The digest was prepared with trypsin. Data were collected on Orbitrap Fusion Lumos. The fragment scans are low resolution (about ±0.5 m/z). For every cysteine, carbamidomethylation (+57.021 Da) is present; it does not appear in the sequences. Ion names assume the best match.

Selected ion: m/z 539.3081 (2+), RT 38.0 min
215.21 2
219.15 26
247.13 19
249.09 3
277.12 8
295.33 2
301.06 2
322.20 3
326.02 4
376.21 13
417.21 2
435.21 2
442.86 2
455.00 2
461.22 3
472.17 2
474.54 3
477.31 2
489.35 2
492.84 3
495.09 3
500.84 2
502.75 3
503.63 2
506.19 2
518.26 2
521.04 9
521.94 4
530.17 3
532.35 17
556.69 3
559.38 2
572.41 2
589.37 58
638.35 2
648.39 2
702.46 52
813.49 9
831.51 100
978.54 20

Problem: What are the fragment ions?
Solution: {"y7": 831.51, "y5": 589.37, "y6": 702.46, "a2": 219.15, "y8": 978.54, "b2": 247.13, "y4": 532.35, "b3": 376.21, "y7-H2O": 813.49, "y2": 322.20, "y5-NH3": 572.41, "y5(2+)": 295.33, "y3-H2O": 417.21, "y3": 435.21, "b4": 489.35}

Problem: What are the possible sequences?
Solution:
#1 VFEIGPIFR [99%]

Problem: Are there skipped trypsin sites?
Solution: None present.

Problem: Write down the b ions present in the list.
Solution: b2, b3 and b4.

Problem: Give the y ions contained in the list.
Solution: y2, y3, y4, y5, y6, y7 and y8.